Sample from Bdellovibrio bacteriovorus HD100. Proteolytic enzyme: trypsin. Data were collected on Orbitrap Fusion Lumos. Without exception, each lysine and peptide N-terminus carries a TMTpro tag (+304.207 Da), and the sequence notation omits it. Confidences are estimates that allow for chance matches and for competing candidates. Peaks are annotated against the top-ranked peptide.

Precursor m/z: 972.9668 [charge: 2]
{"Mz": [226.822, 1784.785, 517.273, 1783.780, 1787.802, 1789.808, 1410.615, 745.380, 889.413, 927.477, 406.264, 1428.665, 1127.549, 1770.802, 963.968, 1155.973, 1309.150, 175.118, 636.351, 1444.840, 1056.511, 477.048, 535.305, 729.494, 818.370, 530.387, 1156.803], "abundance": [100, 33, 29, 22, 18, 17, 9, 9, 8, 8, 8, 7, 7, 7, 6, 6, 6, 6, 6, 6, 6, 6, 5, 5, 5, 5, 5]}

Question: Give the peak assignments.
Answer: 175.118 = y1, 406.264 = b1, 517.273 = y4, 535.305 = b2, 636.351 = b3, 818.370 = y6, 889.413 = y7, 927.477 = b5, 963.968 = parent-18^2, 1056.511 = b6, 1127.549 = b7, 1410.615 = y11, 1428.665 = b9, 1770.802 = b12

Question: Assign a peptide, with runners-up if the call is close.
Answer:
  TETYQEAWDLNDR [99%]

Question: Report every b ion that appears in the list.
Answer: b1, b2, b3, b5, b6, b7, b9 and b12.

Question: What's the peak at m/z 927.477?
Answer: Assignment for m/z 927.477: b5, i.e. the first 5 residues (TETYQ), charge 1+.

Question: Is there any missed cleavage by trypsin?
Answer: No.

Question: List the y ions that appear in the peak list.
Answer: y1, y4, y6, y7 and y11.